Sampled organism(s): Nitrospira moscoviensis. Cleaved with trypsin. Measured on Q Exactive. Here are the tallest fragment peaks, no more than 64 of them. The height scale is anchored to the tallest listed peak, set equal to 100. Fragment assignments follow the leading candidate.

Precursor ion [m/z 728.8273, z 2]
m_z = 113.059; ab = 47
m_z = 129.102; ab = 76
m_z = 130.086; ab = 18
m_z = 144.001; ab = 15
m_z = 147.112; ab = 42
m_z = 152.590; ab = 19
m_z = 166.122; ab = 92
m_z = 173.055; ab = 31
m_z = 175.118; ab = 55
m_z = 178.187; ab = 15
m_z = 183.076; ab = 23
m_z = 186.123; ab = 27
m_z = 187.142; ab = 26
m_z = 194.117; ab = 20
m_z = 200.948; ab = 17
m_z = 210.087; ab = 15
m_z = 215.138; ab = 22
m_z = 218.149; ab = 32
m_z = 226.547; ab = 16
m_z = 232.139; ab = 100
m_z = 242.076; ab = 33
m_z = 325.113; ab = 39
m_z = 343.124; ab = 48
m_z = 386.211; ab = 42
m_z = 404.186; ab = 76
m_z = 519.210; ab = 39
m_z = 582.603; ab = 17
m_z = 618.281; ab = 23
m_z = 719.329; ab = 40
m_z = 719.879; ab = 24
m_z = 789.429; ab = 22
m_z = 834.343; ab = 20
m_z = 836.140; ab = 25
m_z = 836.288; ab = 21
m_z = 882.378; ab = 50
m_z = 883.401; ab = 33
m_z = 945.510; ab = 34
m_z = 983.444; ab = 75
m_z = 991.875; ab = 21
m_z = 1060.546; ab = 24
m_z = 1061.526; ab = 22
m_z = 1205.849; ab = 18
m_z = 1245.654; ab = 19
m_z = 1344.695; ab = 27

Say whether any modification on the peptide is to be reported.
Yes. Mods: deamidation on N10.

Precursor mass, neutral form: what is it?
Subtract 1.00728 from the m/z and multiply the result by 2: 1455.640 Da.

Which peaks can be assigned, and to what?
175.118: y1 +R; 232.139: y2 +G; 404.186: y4 +GD; 519.210: y5 +N[Deamidated]; 618.281: y6 +V; 719.329: y7 +T; 983.444: y9 +TY; 173.055: b2 +DG; 242.076: b3-H2O; 343.124: b4-H2O

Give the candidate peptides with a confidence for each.
DGSTLTYTVN[Deamidated]GDGR
Posterior probability: 0.99